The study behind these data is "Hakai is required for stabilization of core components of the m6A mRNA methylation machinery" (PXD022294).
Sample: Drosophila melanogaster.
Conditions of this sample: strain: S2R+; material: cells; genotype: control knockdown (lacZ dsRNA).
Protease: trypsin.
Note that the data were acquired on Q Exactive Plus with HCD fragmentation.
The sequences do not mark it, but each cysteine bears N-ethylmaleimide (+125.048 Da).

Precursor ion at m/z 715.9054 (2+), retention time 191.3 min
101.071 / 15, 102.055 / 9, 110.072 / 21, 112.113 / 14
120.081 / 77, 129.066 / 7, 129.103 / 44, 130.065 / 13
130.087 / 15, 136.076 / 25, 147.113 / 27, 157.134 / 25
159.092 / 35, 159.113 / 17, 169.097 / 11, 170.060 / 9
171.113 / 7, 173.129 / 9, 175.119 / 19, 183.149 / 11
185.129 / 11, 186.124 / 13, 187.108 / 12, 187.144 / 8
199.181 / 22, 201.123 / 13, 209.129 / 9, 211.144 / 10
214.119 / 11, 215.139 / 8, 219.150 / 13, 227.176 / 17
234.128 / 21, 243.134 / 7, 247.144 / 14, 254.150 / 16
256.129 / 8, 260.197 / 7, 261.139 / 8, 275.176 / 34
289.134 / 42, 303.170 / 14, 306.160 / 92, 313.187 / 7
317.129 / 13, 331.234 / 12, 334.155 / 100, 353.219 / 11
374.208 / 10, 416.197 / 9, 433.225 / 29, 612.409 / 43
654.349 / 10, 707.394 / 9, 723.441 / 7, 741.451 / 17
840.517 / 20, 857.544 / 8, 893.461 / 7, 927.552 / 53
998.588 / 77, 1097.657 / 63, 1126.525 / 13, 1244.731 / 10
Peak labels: 147.113 -> y1 +K, 260.197 -> y2 +L, 331.234 -> y3 +A, 612.409 -> y6 +PAI, 741.451 -> y7 +E, 840.517 -> y8 +V, 927.552 -> y9 +S, 998.588 -> y10 +A, 1097.657 -> y11 +V, 1244.731 -> y12 +F, 334.155 -> b2 +WF, 433.225 -> b3 +V, 129.103 -> y1-H2O, 130.087 -> y1-NH3, 723.441 -> y7-H2O, 306.160 -> a2, 707.394 -> p-NH3^2, 157.134 -> internal AI-CO, 159.113 -> internal SV-CO, 169.097 -> internal PA, 171.113 -> internal VA, 185.129 -> internal AI, 187.108 -> internal SV, 219.150 -> internal FV-CO, 247.144 -> internal FV, 353.219 -> internal PAIA, 102.055 -> immonium E, 120.081 -> immonium F, 159.092 -> immonium W
Interpretation: WFVASVEPAIALK
Confidence: 99%
Runners-up: -
Mods: none
Precursor error: -0.5 ppm
Intensity explained: 64%
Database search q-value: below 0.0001
Residues the ladder does not order: P8-I10